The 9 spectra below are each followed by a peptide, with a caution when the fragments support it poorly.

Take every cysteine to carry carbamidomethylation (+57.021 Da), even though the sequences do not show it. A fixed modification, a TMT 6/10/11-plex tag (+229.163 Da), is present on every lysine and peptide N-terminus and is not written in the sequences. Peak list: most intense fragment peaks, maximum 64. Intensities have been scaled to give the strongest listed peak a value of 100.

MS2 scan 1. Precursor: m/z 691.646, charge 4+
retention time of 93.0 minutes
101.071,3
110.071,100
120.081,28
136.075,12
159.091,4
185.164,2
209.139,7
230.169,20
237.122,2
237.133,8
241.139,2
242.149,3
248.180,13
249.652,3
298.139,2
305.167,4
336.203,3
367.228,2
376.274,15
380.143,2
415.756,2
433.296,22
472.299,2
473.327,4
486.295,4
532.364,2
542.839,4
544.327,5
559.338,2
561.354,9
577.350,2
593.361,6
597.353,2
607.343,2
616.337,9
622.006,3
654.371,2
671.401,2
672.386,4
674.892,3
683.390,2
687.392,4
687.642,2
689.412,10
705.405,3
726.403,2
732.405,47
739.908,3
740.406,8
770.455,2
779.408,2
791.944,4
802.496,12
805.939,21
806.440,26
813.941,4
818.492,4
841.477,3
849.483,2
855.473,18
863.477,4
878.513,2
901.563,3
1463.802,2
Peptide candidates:
1. ERVPFILTYDFIHVIQQGK with an M+2 precursor (prob. 0.99)
Peak labels:
376.274 → y1+
433.296 → y2+
561.354 → y3+
689.412 → y4+
802.496 → y5+
901.563 → y6+
486.295 → b6++
542.839 → b7++
593.361 → b8++
674.892 → b9++
1463.802 → b10+
732.405 → b10++
805.939 → b11++
544.327 → y3-NH3+
671.401 → y4-H2O+
672.386 → y4-NH3+
597.353 → b3-NH3+
841.477 → b5-NH3+
209.139 → int HV-CO
237.133 → int HV
242.149 → int IQ
380.143 → int TYD
101.071 → Q immonium
110.071 → H immonium
120.081 → F immonium
136.075 → Y immonium
230.169 → whole tag
806.440 → b11++ 13C

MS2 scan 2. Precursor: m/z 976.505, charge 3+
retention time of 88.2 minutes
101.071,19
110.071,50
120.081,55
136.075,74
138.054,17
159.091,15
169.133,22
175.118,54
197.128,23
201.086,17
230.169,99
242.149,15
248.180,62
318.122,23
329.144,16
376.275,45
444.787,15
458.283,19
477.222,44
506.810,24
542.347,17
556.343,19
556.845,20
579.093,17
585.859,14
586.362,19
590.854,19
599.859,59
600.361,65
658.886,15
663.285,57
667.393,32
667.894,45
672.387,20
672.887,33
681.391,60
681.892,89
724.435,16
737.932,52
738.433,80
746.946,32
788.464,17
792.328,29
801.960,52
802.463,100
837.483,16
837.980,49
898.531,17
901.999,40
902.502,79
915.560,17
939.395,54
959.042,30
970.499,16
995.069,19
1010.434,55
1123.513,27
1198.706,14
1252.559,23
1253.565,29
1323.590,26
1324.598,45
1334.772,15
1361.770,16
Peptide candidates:
1. TFRPALPVSYLQAELAFEGEAACR with an M+2 precursor (prob. 0.99)
Peak labels:
175.118 → y1+
477.222 → y4+
663.285 → y6+
792.328 → y7+
939.395 → y8+
1010.434 → y9+
1123.513 → y10+
1252.559 → y11+
1323.590 → y12+
915.560 → b6+
458.283 → b6++
506.810 → b7++
556.343 → b8++
1198.706 → b9+
599.859 → b9++
1361.770 → b10+
681.391 → b10++
737.932 → b11++
801.960 → b12++
837.483 → b13++
901.999 → b14++
318.122 → y2-NH3+
898.531 → b6-NH3+
590.854 → b9-H2O++
672.387 → b10-H2O++
169.133 → int PV-CO
197.128 → int PV
201.086 → int AE
242.149 → int LQ
329.144 → int QAE
101.071 → Q immonium
120.081 → F immonium
136.075 → Y immonium
230.169 → whole tag
556.845 → b8++ 13C
600.361 → b9++ 13C
672.887 → b10-H2O++ 13C
681.892 → b10++ 13C
738.433 → b11++ 13C
802.463 → b12++ 13C
837.980 → b13++ 13C
902.502 → b14++ 13C
1253.565 → y11+ 13C
1324.598 → y12+ 13C

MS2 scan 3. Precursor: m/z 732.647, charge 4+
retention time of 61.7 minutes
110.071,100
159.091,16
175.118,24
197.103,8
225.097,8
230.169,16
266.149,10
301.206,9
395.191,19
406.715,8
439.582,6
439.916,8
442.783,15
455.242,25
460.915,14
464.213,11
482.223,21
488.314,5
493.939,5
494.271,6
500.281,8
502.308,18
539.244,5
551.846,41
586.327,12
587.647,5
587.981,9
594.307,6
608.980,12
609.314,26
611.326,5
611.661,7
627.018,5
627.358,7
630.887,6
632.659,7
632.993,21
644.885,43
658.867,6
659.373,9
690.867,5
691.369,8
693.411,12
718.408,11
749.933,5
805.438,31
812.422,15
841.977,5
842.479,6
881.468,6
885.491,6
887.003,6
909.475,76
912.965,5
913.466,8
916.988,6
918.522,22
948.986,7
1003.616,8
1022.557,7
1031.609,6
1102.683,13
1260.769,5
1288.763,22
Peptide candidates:
1. APEKPM[Oxidation]HDVSSGNALLSSETILR with an M+1 precursor (prob. 0.80)
Peak labels:
175.118 → y1+
718.408 → y6+
805.438 → y7+
918.522 → y8+
1031.609 → y9+
301.206 → b1+
442.783 → b4++
690.867 → b8++
460.915 → b8+++
493.939 → b9+++
912.965 → b13++
608.980 → b13+++
632.659 → b14+++
110.071 → H immonium
230.169 → whole tag
494.271 → b9+++ 13C
609.314 → b13+++ 13C
632.993 → b14+++ 13C
691.369 → b8++ 13C
913.466 → b13++ 13C

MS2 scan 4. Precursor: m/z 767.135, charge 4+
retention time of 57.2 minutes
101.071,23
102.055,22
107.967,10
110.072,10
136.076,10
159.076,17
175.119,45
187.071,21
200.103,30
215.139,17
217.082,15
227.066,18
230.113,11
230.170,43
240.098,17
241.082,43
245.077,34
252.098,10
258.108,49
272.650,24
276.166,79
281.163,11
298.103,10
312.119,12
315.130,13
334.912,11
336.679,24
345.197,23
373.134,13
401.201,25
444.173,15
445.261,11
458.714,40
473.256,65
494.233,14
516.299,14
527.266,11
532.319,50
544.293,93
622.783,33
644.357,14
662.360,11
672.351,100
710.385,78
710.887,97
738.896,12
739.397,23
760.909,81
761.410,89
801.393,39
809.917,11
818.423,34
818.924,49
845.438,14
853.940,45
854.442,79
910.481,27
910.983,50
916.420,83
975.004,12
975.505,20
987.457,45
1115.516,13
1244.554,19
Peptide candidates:
1. DQAQEDAQEIADTPSGDKTSLETR with an M+2 precursor (prob. 0.99)
Peak labels:
175.119 → y1+
276.166 → y2+
532.319 → y7++
710.385 → y11++
760.909 → y12++
818.423 → y13++
853.940 → y14++
910.481 → y15++
975.004 → y16++
345.197 → b1+
473.256 → b2+
544.293 → b3+
672.351 → b4+
801.393 → b5+
916.420 → b6+
987.457 → b7+
1115.516 → b8+
1244.554 → b9+
527.266 → b3-NH3+
445.261 → a2+
516.299 → a3+
644.357 → a4+
159.076 → int DA-CO
187.071 → int DA
200.103 → int QA
217.082 → int DT
227.066 → int ED-H2O
230.113 → int QE-CO
240.098 → int QE-H2O
245.077 → int ED
258.108 → int QE
315.130 → int DAQ
373.134 → int QED
401.201 → int IADT
444.173 → int AQED
101.071 → Q immonium
102.055 → E immonium
230.170 → whole tag
710.887 → y11++ 13C
761.410 → y12++ 13C
818.924 → y13++ 13C
854.442 → y14++ 13C
910.983 → y15++ 13C
975.505 → y16++ 13C

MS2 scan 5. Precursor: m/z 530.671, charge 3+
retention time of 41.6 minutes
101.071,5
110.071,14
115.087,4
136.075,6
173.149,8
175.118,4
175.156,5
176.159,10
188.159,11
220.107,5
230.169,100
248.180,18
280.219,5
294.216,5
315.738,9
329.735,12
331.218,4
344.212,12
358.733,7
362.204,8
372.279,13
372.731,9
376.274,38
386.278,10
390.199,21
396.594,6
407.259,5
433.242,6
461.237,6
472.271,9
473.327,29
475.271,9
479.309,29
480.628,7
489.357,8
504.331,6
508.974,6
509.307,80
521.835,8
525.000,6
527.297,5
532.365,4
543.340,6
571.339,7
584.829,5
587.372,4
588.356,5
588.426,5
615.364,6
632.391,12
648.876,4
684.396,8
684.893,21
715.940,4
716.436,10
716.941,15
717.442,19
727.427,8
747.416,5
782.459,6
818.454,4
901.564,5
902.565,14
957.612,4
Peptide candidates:
1. KALADQQK with an M+1 precursor (prob. 0.99)
Peak labels:
376.274 → y1+
504.331 → y2+
632.391 → y3+
747.416 → y4+
818.454 → y5+
294.216 → b1++
329.735 → b2++
386.278 → b3++
957.612 → b5+
479.309 → b5++
543.340 → b6++
615.364 → y3-NH3+
101.071 → Q immonium
230.169 → whole tag

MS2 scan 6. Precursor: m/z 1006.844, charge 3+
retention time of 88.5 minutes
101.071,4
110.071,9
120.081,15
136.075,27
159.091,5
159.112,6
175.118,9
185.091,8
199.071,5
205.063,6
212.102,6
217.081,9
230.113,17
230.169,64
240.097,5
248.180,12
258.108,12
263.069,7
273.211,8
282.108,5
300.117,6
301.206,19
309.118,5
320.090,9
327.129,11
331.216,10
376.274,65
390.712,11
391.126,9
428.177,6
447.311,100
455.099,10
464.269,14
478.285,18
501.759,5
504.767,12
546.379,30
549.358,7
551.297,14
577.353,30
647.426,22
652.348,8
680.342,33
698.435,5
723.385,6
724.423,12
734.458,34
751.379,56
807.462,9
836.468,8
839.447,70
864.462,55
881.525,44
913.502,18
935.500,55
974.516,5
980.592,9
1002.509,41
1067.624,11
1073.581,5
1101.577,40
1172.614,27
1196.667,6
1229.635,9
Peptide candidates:
1. TFVFDYVAGM[Oxidation]DTTQESVFSTVAK with an M+1 precursor (prob. 0.98)
Peak labels:
376.274 → y1+
447.311 → y2+
546.379 → y3+
647.426 → y4+
734.458 → y5+
881.525 → y6+
980.592 → y7+
1067.624 → y8+
1196.667 → y9+
331.216 → b1+
478.285 → b2+
577.353 → b3+
724.423 → b4+
839.447 → b5+
1002.509 → b6+
1101.577 → b7+
1172.614 → b8+
1229.635 → b9+
549.358 → a3+
974.516 → a6+
1073.581 → a7+
199.071 → int DT-H2O
205.063 → int GM[Oxidation]
212.102 → int TQ-H2O
217.081 → int DT
230.113 → int TQ
240.097 → int QE-H2O
258.108 → int QE
263.069 → int M[Oxidation]D
320.090 → int GM[Oxidation]D
391.126 → int AGM[Oxidation]D
101.071 → Q immonium
120.081 → F immonium
136.075 → Y immonium
230.169 → whole tag

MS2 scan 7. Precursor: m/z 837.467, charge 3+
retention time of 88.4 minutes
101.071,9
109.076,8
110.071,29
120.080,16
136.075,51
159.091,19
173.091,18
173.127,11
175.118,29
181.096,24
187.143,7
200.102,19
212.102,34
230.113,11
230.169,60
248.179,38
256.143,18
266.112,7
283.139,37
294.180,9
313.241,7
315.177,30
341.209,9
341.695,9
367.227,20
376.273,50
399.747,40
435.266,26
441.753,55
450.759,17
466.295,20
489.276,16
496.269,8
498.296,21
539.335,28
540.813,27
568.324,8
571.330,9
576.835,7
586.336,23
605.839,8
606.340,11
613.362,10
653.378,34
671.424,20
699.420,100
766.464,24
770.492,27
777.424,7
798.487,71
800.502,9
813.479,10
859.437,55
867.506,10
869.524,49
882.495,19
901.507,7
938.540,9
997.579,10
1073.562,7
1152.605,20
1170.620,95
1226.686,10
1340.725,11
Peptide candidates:
1. HVFSLSLQSLTEATINYK with an M+1 precursor (prob. 0.95)
Peak labels:
376.273 → y1+
539.335 → y2+
653.378 → y3+
766.464 → y4+
867.506 → y5+
938.540 → y6+
367.227 → b1+
466.295 → b2+
613.362 → b3+
813.479 → b5+
450.759 → b6++
571.330 → b8++
341.695 → b4-H2O++
882.495 → b6-H2O+
441.753 → b6-H2O++
498.296 → b7-H2O++
605.839 → b9-H2O++
777.424 → b12-H2O++
101.071 → Q immonium
110.071 → H immonium
120.080 → F immonium
136.075 → Y immonium
230.169 → whole tag
606.340 → b9-H2O++ 13C

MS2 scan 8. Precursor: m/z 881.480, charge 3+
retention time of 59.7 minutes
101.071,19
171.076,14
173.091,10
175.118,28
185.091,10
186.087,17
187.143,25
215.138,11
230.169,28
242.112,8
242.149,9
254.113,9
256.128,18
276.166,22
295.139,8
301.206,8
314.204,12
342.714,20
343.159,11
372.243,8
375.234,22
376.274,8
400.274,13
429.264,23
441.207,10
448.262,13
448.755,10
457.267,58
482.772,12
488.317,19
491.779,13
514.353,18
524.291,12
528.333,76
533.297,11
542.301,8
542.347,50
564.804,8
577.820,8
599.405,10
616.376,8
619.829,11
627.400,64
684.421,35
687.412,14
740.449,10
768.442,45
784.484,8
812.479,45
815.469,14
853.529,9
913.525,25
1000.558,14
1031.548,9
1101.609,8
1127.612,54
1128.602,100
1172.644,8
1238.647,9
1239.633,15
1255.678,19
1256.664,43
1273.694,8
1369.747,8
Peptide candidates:
1. GLQVGQTSTATIQPSQ[Deamidated]QAQIVTR (prob. 0.90)
Peak labels:
175.118 → y1+
276.166 → y2+
375.234 → y3+
488.317 → y4+
616.376 → y5+
687.412 → y6+
815.469 → y7+
1031.548 → y9+
1128.602 → y10+
564.804 → y10++
1256.664 → y11+
1369.747 → y12+
400.274 → b2+
528.333 → b3+
627.400 → b4+
684.421 → b5+
812.479 → b6+
913.525 → b7+
1000.558 → b8+
1101.609 → b9+
1172.644 → b10+
1273.694 → b11+
1238.647 → y11-H2O+
1239.633 → y11-NH3+
619.829 → y11-H2O++
1255.678 → b11-H2O+
599.405 → a4+
784.484 → a6+
173.091 → int TA
185.091 → int PS
186.087 → int GQ
187.143 → int TI-CO
215.138 → int TI
242.149 → int LQ
314.204 → int IVT
101.071 → Q immonium
230.169 → whole tag

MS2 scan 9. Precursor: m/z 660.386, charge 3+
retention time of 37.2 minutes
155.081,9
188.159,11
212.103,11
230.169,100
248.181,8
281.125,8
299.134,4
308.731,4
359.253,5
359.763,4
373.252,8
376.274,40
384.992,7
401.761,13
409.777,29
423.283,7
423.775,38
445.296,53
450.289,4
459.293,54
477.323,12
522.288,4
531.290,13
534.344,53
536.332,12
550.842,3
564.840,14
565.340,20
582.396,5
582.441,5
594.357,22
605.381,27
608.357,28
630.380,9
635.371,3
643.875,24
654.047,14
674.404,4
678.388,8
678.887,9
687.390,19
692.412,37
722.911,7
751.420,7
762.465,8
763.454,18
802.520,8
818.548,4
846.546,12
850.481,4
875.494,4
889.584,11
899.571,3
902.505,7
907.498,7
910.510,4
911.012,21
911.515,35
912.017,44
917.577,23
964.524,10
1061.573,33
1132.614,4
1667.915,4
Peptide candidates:
1. GKTTAPGGSASAGTK with an M+1 precursor (prob. 0.99)
Peak labels:
376.274 → y1+
477.323 → y2+
534.344 → y3+
605.381 → y4+
692.412 → y5+
763.454 → y6+
850.481 → y7+
907.498 → y8+
964.524 → y9+
1061.573 → y10+
531.290 → y10++
1132.614 → y11+
373.252 → b3++
846.546 → b4+
423.775 → b4++
917.577 → b5+
459.293 → b5++
536.332 → b7++
564.840 → b8++
608.357 → b9++
643.875 → b10++
687.390 → b11++
722.911 → b12++
751.420 → b13++
674.404 → y5-H2O+
522.288 → y10-H2O++
899.571 → b5-H2O+
450.289 → b5-H2O++
678.388 → b11-H2O++
818.548 → a4+
889.584 → a5+
654.047 → precursor-H2O+++
155.081 → int PG
212.103 → int PGG
299.134 → int PGGS
230.169 → whole tag
565.340 → b8++ 13C
678.887 → b11-H2O++ 13C

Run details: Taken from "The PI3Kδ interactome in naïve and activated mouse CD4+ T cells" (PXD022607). The sample derives from Mus musculus. Recorded for this sample: material: CD4+ T cell blasts; extract: streptavidin affinity purification; mixed: p110δ-AviTag vs control pull-down, unstimulated vs TCR-stimulated. Enzyme used for proteolysis: trypsin. Spectra from Q Exactive Plus, fragmentation method HCD.